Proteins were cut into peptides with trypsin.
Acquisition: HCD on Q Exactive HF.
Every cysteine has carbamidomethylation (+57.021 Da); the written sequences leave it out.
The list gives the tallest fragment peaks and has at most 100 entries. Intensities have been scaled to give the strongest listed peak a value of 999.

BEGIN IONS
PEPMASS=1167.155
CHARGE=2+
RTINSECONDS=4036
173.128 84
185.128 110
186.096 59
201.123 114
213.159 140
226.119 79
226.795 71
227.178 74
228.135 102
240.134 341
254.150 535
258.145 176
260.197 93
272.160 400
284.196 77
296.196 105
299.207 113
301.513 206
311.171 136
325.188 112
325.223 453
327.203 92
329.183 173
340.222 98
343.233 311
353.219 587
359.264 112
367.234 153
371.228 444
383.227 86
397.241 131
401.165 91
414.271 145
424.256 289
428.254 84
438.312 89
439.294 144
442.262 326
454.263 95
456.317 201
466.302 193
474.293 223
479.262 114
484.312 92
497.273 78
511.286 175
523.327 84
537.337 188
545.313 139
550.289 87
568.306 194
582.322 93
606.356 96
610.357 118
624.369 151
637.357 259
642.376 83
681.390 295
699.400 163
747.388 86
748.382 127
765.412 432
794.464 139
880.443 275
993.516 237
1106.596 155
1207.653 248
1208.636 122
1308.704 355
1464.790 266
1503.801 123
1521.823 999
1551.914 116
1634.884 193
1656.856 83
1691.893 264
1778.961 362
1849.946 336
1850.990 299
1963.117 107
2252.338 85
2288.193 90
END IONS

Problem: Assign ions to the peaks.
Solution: int. TV-CO (173.128), int. IA (185.128), int. TV (201.123), int. VI (213.159), int. GIG (228.135), int. GTV-H2O (240.134), b3-H2O (254.150), int. GTV (258.145), y2 (260.197), b3 (272.160), int. VIA (284.196), int. IGGV (327.203), int. IASG (329.183), a4 (343.233), b4-H2O (353.219), y3 (359.264), b4 (371.228), a5 (456.317), b5-H2O (466.302), y4 (474.293), b5 (484.312), b6-H2O (537.337), b7-H2O (624.369), y5 (637.357), b7 (642.376), b8-H2O (681.390), b8 (699.400), y6-NH3 (748.382), y6 (765.412), b9-H2O (794.464), y7 (880.443), y8 (993.516), y9 (1106.596), y10 (1207.653), y11 (1308.704), y13 (1464.790), y14-H2O (1503.801), y14 (1521.823), y15 (1634.884), y16 (1691.893), y17 (1778.961)

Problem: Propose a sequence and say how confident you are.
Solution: LGTVIASGIGGVTTLLDQYDVLK [confident]

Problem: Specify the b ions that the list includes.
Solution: b3, b4, b5, b7 and b8.

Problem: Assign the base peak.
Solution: m/z: 1521.823 | Ion: y14 | Description: the last 14 residues (GGVTTLLDQYDVLK), charge 1+

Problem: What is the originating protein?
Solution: 3-oxoacyl-[acyl-carrier-protein] synthase 2 (OGH68_10895, A0ABY6I6U0), residues 107 to 129.

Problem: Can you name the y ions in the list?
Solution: y2, y3, y4, y5, y6, y7, y8, y9, y10, y11, y13, y14, y15, y16 and y17.